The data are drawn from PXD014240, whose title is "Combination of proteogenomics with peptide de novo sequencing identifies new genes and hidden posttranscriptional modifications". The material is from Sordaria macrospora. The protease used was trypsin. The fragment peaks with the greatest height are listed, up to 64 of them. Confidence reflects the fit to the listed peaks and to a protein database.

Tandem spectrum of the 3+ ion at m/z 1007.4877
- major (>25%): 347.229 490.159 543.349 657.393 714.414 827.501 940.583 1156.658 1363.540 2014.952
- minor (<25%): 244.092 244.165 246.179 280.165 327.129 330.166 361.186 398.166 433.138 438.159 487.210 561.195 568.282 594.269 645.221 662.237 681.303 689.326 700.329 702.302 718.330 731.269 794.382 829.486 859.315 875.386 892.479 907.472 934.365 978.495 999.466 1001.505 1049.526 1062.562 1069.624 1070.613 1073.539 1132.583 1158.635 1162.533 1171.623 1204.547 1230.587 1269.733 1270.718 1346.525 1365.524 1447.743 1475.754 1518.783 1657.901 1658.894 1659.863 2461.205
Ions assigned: {"246.18": "y2", "347.23": "y3", "543.35": "y5", "657.39": "y6", "714.41": "y7", "827.50": "y8", "940.58": "y9", "1069.62": "y10", "1156.66": "y11", "1269.73": "y12", "1657.90": "y16", "433.14": "b3", "490.16": "b4", "561.20": "b5", "662.24": "b6", "934.37": "b9", "1363.54": "b13", "645.22": "b6-NH3", "731.27": "b7-H2O", "859.32": "b8-H2O", "1346.53": "b13-NH3", "244.09": "int. EN", "330.17": "int. LSE", "1658.89": "y16+i"}
Candidate sequences:
  (ac)-M(ox)ENGATSQGEGKDPSGFLSEIIGNPVTVK - almost certain
Molecular formula: C128H206N34O48S; Mass error: -1.1 ppm; Cleavages seen: 16 of 28; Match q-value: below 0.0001; Protein match: U6 snRNA-associated Sm-like protein LSm6 (SMACR_04229, A0A8S8ZS89); Location: 1-29; Protein's organism: Sordaria macrospora; Neutral mass: 3019.441 Da; Order taken from the database: M1-N3, S7-G9, E10-D13, P14-F17, P25-V26, V28-K29